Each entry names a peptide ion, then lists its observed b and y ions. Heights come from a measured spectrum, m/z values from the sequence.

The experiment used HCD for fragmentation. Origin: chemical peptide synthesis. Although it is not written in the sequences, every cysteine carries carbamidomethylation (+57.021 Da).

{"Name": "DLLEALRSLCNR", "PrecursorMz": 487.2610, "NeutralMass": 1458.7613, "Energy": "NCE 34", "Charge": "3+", "peak_list": [[175.119,50,"y1"],[229.118,180,"b2"],[342.202,10,"b3"],[449.193,20,"y3"],[459.751,40,"y7²⁺"],[495.269,270,"y8²⁺"],[559.790,609,"y9²⁺"],[616.332,999,"y10²⁺"],[649.309,30,"y5"]]}

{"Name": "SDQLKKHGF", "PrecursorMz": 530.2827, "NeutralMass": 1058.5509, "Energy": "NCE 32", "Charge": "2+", "peak_list": [[166.086,217,"y1"],[203.066,348,"b2"],[223.108,304,"y2"],[331.125,739,"b3"],[360.167,999,"y3"],[419.233,261,"b7²⁺"],[429.253,434,"y7²⁺"],[444.209,217,"b4"],[447.743,434,"b8²⁺"],[486.767,217,"y8²⁺"],[488.262,434,"y4"],[616.357,782,"y5"],[700.399,174,"b6"],[729.441,391,"y6"]]}

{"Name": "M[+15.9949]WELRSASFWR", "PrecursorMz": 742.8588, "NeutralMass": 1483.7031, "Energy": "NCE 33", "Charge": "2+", "peak_list": [[175.119,999,"y1"],[463.165,143,"b3"],[511.780,999,"y8²⁺"],[666.336,143,"y5"],[669.341,143,"y10²⁺"],[753.368,428,"y6"],[1124.519,143,"b9"]]}

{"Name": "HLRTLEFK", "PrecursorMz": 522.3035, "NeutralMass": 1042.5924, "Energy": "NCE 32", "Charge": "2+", "peak_list": [[147.113,460,"y1"],[251.150,100,"b2"],[294.181,549,"y2"],[311.195,30,"b5²⁺"],[375.716,260,"b6²⁺"],[407.251,30,"b3"],[423.224,30,"y3"],[449.251,210,"b7²⁺"],[453.774,10,"y7²⁺"],[508.299,20,"b4"],[621.383,80,"b5"],[637.356,20,"y5"],[750.426,999,"b6"],[793.457,130,"y6"],[897.494,250,"b7"],[906.541,160,"y7"]]}

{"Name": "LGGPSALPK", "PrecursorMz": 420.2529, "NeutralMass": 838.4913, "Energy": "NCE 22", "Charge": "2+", "peak_list": [[147.113,30,"y1"],[171.113,420,"b2"],[228.134,150,"b3"],[244.166,320,"y2"],[306.689,190,"y6²⁺"],[335.200,490,"y7²⁺"],[357.250,40,"y3"],[363.711,40,"y8²⁺"],[428.287,30,"y4"],[483.256,80,"b6"],[515.319,70,"y5"],[596.340,80,"b7"],[612.372,180,"y6"],[669.393,529,"y7"],[693.393,10,"b8"],[726.414,999,"y8"]]}

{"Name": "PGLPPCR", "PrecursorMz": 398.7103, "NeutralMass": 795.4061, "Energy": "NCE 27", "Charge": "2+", "peak_list": [[155.081,490,"b2"],[175.119,30,"y1"],[265.131,220,"y4²⁺"],[268.166,200,"b3"],[321.673,10,"y5²⁺"],[365.218,20,"b4"],[432.202,120,"y3"],[529.255,999,"y4"],[642.339,90,"y5"],[699.361,290,"y6"]]}

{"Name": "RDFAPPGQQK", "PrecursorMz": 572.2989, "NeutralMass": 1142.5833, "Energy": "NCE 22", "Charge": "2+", "peak_list": [[147.113,290,"y1"],[272.135,210,"b2"],[275.171,190,"y2"],[419.204,80,"b3"],[435.217,70,"b8²⁺"],[460.251,50,"y4"],[490.241,999,"b4"],[499.246,170,"b9²⁺"],[557.304,140,"y5"],[587.294,170,"b5"],[654.357,639,"y6"],[725.394,50,"y7"],[741.368,120,"b7"],[869.426,480,"b8"],[872.462,100,"y8"],[987.489,50,"y9"],[997.485,370,"b9"]]}

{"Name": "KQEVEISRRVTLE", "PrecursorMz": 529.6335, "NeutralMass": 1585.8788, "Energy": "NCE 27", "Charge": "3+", "peak_list": [[148.060,70,"y1"],[257.161,20,"b2"],[261.145,20,"y2"],[487.293,170,"y8²⁺"],[551.814,30,"y9²⁺"],[601.349,110,"y10²⁺"],[614.314,20,"b5"],[665.870,519,"y11²⁺"],[729.899,999,"y12²⁺"]]}

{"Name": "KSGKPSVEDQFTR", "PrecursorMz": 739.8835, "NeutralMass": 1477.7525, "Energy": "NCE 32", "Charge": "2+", "peak_list": [[175.119,40,"y1"],[216.134,30,"b2"],[273.156,80,"b3"],[401.251,280,"b4"],[539.762,80,"y9²⁺"],[551.294,130,"y4"],[603.809,30,"y10²⁺"],[632.320,30,"y11²⁺"],[666.321,40,"y5"],[675.836,100,"y12²⁺"],[795.363,50,"y6"],[928.473,30,"b9"],[981.464,70,"y8"],[1078.516,999,"y9"],[1263.633,40,"y11"],[1350.665,70,"y12"]]}

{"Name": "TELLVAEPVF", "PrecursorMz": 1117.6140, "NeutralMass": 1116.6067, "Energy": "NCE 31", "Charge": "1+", "peak_list": [[231.098,350,"b2"],[265.155,150,"y2"],[344.182,999,"b3"],[362.207,500,"y3"],[457.266,480,"b4"],[556.334,220,"b5"],[627.371,150,"b6"],[756.414,90,"b7"]]}

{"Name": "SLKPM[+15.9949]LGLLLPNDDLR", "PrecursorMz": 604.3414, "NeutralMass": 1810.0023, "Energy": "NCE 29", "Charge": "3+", "peak_list": [[175.119,10,"y1"],[201.123,20,"b2"],[288.203,130,"y2"],[365.180,370,"y6²⁺"],[372.210,60,"b7²⁺"],[403.230,30,"y3"],[421.722,60,"y7²⁺"],[428.752,60,"b8²⁺"],[485.294,30,"b9²⁺"],[518.257,20,"y4"],[573.307,10,"b5"],[632.300,60,"y5"],[686.391,10,"b6"],[729.353,999,"y6"],[743.412,80,"b7"],[842.437,120,"y7"],[856.496,240,"b8"],[955.521,50,"y8"],[969.580,270,"b9"],[1082.664,60,"b10"]]}